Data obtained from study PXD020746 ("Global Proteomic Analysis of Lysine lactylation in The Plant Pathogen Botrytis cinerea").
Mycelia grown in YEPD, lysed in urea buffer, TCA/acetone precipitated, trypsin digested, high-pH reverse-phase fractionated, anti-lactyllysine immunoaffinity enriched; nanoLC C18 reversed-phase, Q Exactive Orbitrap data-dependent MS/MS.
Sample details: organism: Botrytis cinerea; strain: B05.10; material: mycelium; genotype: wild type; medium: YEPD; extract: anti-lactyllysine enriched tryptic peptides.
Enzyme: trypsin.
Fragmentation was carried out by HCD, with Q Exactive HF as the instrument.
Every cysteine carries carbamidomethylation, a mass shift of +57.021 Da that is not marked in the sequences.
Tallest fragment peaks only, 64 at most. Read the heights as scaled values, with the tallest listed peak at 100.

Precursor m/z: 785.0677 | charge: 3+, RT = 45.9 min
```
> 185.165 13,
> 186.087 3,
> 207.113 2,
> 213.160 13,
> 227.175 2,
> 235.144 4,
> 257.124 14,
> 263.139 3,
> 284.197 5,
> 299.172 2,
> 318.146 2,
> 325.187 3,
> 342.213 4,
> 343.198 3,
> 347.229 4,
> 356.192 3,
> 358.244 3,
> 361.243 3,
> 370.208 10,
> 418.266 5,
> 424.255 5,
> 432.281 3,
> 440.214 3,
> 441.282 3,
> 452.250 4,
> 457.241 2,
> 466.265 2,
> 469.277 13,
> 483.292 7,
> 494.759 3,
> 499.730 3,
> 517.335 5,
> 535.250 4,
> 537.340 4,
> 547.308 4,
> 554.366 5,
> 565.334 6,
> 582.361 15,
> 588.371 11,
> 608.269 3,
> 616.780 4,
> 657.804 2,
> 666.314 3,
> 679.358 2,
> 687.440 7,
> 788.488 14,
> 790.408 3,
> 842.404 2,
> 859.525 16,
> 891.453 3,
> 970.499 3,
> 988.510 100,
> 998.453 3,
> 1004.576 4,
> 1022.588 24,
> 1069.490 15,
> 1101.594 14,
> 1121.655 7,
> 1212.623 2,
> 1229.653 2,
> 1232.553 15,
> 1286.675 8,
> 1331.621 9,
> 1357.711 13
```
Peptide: KVDNPNSQDAYVYATVAVATVK (90%)
PTMs: none; Calculated monoisotopic mass: 2352.1961 Da; Precursor mass error: -6.3 ppm; Explained intensity: 36%; Bonds covered: 13 of 21; Neutral mass: 2352.181 Da; Stretches of unproven order: K1-D3, P5-D9, T20-K22
Peak assignments:
347.229 y(3)
418.266 y(4)
517.335 y(5)
588.371 y(6)
687.440 y(7)
788.488 y(8)
859.525 y(9)
1022.588 y(10)
1121.655 y(11)
343.198 b(3)
457.241 b(4)
998.453 b(9)
499.730 b(9) 2+
1069.490 b(10)
535.250 b(10) 2+
1232.553 b(11)
616.780 b(11) 2+
1331.621 b(12)
666.314 b(12) 2+
1004.576 y(10)-H2O
891.453 y(17)-H2O 2+
325.187 b(3)-H2O
440.214 b(4)-NH3
608.269 b(11)-NH3 2+
657.804 b(12)-NH3 2+